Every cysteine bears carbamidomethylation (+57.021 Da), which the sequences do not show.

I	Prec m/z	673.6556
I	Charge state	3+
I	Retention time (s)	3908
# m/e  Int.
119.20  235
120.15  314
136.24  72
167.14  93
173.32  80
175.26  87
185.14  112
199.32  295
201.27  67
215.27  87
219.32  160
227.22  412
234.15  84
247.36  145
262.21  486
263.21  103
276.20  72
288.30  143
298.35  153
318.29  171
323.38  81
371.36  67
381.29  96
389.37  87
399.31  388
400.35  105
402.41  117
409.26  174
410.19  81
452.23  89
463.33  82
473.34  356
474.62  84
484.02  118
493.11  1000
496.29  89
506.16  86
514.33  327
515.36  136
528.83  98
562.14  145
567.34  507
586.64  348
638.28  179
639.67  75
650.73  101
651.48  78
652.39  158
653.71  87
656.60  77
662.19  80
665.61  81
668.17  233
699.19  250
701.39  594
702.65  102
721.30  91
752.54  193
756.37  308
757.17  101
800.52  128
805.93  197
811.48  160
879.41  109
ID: TCFVDCLIEQ(+0.98)THPEIR [85%] / TCFVDCLIEQTHPEIR selected as M+1 [10%]
The extra dalton could be deamidation or an isotope peak.
Modified residues: deamidation on Q10
Molecular formula: C86H135N23O29S2
Monoisotopic mass: 2017.9237 Da
Error: +10.5 ppm
Share of listed intensity explained: 26%
Bond coverage: 9 of 15
Protein match: 116 kDa U5 small nuclear ribonucleoprotein component (Eftud2, O08810)
Protein positions: 142-157
Species: Mus musculus
Neutral mass: 2017.945 Da
Fragment annotation (best match): 175.26: y1 +R, 288.30: y2 +I, 514.33: y4 +PE, 752.54: y6 +TH, 506.16: y8++ +EQ(+0.98), 699.19: y11++ +CLI, 756.37: y12++ +D, 805.93: y13++ +V, 262.21: b2 +TC, 409.26: b3 +F, 234.15: a2, 381.29: a3, 496.29: y4-H2O or b8-H2O++, 120.15: imm(F), 515.36: y4 isotope

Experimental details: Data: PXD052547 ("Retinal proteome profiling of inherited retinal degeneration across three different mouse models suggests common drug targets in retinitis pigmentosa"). Derived from Mus musculus. The sample: material: retina; genotype: RhoP23H/WT heterozygous; health: retinitis pigmentosa model (autosomal dominant). Proteolytic enzyme: trypsin. Spectra were recorded on Orbitrap Fusion Lumos using HCD fragmentation. The fragment scans are low resolution (about ±0.5 m/z).